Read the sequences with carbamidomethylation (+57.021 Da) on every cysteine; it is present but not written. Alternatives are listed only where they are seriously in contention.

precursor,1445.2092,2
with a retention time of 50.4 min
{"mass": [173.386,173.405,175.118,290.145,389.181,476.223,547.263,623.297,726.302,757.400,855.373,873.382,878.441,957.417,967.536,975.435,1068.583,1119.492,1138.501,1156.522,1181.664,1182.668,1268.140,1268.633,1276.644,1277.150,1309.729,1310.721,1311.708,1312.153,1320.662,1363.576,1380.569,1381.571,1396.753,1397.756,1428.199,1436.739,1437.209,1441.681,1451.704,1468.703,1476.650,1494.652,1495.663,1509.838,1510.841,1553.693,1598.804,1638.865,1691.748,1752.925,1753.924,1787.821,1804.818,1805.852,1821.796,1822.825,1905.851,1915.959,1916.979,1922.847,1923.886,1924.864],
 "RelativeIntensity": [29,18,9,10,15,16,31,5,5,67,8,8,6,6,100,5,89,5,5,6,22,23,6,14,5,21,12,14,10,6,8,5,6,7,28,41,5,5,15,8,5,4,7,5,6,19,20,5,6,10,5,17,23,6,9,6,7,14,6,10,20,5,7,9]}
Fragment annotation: y1 175.118 | y2 290.145 | y3 476.223 | y4 547.263 | y6 757.400 | y8 967.536 | y9 1068.583 | y10 1181.664 | y11 1309.729 | y12 1396.753 | y13 1509.838 | y14 1638.865 | y15 1752.925 | y16 1915.959 | y21++ 1276.644 | b6 726.302 | b7 873.382 | b11 1380.569 | b16 1922.847 | y21-NH3++ 1268.140 | b7-H2O 855.373 | b9-H2O 1119.492 | b12-NH3 1476.650 | b14-NH3 1691.748 | b15-NH3 1804.818 | b16-NH3 1905.851 | internal-PTW[Trp->Kynurenin] 389.181 | y10 isotope 1182.668 | y21-NH3++ isotope 1268.633 | b11 isotope 1381.571 | y12 isotope 1397.756 | y13 isotope 1510.841 | y15 isotope 1753.924
Candidates:
- SYSPTW[Trp->Kynurenin]FTYNELSQITPLPIAWDR (confidence 85%)
Precursor mass error: +0.6 ppm | Matched intensity: 70% | Bonds covered: 17 of 23 | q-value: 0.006 | Source protein: Periplasmic oligopeptide-binding protein (oppA, A0A0D8FXN5) | Protein's organism: Ferrimicrobium acidiphilum | Precursor neutral mass: 2888.404 Da | Stretches of unproven order: S1-S3, P4-W6, P17-L18, P19-I20

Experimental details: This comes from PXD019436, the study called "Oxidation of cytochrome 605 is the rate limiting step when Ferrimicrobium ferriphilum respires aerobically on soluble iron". Sampled organism(s): Ferrimicrobium acidiphilum DSM 19497. Sample conditions: run type: fraction series; strain: DSM 19497; material: cells; fraction: basic reverse phase fraction 05. The proteins were cleaved with trypsin. For these measurements the instrument was Orbitrap Fusion and fragmentation was done by HCD.